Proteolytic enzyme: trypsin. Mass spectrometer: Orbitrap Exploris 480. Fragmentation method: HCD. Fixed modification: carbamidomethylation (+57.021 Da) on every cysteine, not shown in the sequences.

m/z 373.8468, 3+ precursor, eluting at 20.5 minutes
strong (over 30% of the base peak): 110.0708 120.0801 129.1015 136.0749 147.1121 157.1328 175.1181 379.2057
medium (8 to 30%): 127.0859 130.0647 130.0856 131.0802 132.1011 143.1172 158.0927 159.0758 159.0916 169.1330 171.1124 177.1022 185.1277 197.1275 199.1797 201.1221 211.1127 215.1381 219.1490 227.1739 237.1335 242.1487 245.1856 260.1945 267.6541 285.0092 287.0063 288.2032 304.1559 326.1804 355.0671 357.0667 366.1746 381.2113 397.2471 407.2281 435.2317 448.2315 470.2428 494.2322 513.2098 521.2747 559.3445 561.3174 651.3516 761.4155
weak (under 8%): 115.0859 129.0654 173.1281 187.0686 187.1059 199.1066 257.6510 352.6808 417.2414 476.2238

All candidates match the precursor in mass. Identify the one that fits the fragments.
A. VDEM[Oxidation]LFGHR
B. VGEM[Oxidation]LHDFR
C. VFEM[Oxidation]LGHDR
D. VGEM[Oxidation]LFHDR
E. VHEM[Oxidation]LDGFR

Option E, VHEM[Oxidation]LDGFR.

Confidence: confident
Ion assignments: y1 (175.1181), y3 (379.2057), y4 (494.2322), b2 (237.1335), b3 (366.1746), b4 (513.2098), y1-NH3 (158.0927), y4-H2O (476.2238), H immonium (110.0708), F immonium (120.0801)